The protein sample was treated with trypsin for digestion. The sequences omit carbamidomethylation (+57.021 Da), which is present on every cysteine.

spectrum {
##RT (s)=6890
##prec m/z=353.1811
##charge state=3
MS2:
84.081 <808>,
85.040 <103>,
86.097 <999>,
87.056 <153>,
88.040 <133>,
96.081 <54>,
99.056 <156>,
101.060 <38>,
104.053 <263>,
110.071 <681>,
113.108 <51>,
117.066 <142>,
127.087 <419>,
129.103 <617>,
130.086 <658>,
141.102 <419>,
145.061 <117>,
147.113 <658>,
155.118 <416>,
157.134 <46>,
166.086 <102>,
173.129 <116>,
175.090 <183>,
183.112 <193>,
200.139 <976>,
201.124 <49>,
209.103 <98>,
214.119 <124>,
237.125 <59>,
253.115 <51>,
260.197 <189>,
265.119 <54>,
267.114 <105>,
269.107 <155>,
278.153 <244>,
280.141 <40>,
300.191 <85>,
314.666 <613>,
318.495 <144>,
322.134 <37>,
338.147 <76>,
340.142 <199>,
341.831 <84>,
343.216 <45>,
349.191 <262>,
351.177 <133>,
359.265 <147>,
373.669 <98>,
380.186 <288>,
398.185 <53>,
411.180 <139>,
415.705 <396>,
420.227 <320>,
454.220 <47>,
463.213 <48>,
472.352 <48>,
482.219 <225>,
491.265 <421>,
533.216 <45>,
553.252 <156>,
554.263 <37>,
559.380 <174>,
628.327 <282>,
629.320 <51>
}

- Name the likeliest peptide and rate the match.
  NIAMHAAAMK
Estimated confidence: confident, 99%
Not ruled out: -

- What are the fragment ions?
  y1+	147.113
y2+	278.153
y3+	349.191
y4+	420.227
y5+	491.265
y6+	628.327
y6++	314.666
y7++	380.186
y8++	415.705
y1-H2O+	129.103
y1-NH3+	130.086
a1+	87.056
a2+	200.139
int(HA)	209.103
int(AAA)	214.119
int(MH)	269.107
int(HAA)	280.141
int(AMH)	340.142
int(HAAA)	351.177
int(AMHA)	411.180
Imm-K-NH3	84.081
Imm-L/I	86.097
Imm-M	104.053
Imm-H	110.071

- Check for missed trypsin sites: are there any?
  No, none.

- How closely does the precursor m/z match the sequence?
  A theoretical m/z of 353.1809 puts the error at +0.6 ppm.